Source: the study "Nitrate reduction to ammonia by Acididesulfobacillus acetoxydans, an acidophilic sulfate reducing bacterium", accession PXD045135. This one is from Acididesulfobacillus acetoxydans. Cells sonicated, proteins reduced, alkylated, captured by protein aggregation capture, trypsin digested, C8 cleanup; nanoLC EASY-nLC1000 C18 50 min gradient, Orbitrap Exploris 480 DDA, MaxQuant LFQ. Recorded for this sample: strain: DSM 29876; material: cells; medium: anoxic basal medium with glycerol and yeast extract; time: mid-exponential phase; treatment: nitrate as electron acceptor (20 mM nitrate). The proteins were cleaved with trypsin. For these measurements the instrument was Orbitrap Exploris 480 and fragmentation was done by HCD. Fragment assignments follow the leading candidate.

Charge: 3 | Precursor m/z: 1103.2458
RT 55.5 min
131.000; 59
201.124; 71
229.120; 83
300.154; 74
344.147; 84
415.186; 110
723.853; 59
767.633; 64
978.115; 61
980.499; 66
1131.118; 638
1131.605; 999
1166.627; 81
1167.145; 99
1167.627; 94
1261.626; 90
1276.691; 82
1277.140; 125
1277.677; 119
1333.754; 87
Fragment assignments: 980.499 (y8+), 1131.118 (y21++), 1166.627 (y22++), 1276.691 (y24++), 229.120 (b2+), 300.154 (b3+), 415.186 (b4+), 201.124 (a2+), 344.147 (internal DLD)
Plausible peptides:
1. DLADLDLGYAPPFATAVDAVIQASYALENKR - 60%
Observed mass: 3306.716 Da